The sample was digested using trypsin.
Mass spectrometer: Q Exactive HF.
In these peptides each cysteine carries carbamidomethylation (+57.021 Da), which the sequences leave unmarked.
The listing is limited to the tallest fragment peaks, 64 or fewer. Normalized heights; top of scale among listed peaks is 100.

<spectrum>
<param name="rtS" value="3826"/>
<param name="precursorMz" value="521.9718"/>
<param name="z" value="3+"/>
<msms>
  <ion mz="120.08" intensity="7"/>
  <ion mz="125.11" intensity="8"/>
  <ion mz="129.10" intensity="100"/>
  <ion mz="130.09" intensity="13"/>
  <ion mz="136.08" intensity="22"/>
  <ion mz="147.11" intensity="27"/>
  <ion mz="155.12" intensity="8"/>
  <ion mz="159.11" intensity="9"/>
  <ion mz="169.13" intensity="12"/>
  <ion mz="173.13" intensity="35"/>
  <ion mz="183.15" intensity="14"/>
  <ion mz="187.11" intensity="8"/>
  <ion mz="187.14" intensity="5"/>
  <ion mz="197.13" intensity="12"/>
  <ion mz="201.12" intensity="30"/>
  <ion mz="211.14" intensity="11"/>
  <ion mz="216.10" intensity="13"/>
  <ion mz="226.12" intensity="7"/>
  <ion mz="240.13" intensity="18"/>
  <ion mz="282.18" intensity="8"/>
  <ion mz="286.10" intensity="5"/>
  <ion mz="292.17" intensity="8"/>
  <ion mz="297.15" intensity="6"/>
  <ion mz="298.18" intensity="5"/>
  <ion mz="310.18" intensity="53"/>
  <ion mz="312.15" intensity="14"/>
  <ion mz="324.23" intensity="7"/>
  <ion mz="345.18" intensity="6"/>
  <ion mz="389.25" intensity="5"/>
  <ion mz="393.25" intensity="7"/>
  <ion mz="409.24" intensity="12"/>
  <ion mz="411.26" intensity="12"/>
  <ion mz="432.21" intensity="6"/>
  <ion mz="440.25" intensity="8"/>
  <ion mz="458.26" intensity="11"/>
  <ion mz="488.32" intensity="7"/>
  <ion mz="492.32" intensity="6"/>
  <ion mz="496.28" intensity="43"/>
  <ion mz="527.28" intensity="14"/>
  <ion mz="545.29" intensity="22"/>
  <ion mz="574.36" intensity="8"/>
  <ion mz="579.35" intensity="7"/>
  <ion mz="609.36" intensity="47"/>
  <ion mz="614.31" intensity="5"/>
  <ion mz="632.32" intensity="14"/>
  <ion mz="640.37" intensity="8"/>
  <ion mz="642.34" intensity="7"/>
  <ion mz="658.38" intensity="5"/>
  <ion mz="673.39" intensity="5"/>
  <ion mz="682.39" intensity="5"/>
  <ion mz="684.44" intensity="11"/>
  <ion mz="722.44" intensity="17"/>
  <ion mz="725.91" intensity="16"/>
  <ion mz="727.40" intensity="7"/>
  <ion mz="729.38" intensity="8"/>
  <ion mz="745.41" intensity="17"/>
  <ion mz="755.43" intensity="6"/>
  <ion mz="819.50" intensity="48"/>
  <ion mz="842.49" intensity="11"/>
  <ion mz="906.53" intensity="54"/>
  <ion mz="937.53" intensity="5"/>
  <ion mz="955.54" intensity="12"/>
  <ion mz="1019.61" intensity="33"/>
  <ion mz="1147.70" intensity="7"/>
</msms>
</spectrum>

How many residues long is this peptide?
The peptide is 14 residues long.

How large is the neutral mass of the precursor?
It is 1562.894 Da, since (m/z − 1.00728) × 3 gives that value.

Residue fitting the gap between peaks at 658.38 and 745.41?
Observed difference: 87.03. Matching residue: serine (S). Residue mass: 87.03.

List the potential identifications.
- LSSEKLSPLLSVYK (firm, 99%)

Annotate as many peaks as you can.
129.10 y1-H2O
130.09 y1-NH3
136.08 imm. Y
147.11 y1
159.11 int(SV-CO)
173.13 a2
183.15 int(PL-CO)
187.11 int(SV)
201.12 b2
211.14 int(PL)
292.17 y2-H2O
298.18 int(LSP)
310.18 y2
324.23 int(PLL)
345.18 int(SEK)
409.24 y3
411.26 int(LSPL)
432.21 int(SSEK)
458.26 int(SEKL)
496.28 y4
527.28 b5-H2O
545.29 b5
574.36 y10(2+)
609.36 y5
640.37 b6-H2O
658.38 b6
673.39 y12-H2O(2+)
682.39 y12(2+)
722.44 y6
725.91 y13(2+)
727.40 b7-H2O
745.41 b7
819.50 y7
906.53 y8
937.53 b9-H2O
955.54 b9
1019.61 y9
1147.70 y10